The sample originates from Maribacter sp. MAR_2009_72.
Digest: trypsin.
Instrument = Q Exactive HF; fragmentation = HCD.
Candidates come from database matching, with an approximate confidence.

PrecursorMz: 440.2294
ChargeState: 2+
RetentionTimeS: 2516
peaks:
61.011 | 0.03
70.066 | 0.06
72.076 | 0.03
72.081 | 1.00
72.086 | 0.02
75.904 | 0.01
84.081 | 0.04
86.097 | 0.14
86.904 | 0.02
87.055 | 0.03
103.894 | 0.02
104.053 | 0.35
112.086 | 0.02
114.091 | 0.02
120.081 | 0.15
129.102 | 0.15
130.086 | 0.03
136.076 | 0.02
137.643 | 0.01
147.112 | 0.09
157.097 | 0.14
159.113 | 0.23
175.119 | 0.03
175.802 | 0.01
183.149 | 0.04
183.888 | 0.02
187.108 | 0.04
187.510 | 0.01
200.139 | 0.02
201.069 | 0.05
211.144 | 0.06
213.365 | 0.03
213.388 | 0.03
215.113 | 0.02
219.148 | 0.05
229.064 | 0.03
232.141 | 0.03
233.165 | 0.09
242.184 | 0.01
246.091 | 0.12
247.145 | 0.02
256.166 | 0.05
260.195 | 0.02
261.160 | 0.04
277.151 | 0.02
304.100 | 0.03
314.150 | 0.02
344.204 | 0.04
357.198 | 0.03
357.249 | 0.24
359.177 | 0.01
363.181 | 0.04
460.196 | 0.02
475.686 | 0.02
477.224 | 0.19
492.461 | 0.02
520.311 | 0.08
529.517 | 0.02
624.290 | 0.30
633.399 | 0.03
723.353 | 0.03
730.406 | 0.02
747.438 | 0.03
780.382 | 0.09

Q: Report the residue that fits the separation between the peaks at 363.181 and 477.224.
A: Measured gap 114.043 versus residue mass 114.043: a match to asparagine (N).

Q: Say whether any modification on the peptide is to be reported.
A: None to report.

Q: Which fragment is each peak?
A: 175.119 is y1 +R, 232.141 is y2 +G, 363.181 is y3 +M, 477.224 is y4 +N, 624.290 is y5 +F, 780.382 is y7 +GV, 157.097 is b2 +VG, 256.166 is b3 +V, 215.113 is y2-NH3, 460.196 is y4-NH3, 129.102 is a2, 219.148 is int VF-CO, 247.145 is int VF, 72.081 is Imm-V, 87.055 is Imm-N, 104.053 is Imm-M, 112.086 is Imm-R-NH3, 120.081 is Imm-F

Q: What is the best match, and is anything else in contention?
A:
#1 VGVFNMGR (confidence 0.99)
Probable second peptide in the scan: MNIYPLK (2+, m/z 439.74): 147.112 is y1, 246.091 is b2, 260.195 is y2, 357.249 is y3, 359.177 is b3, 520.311 is y4, 633.399 is y5, 747.438 is y6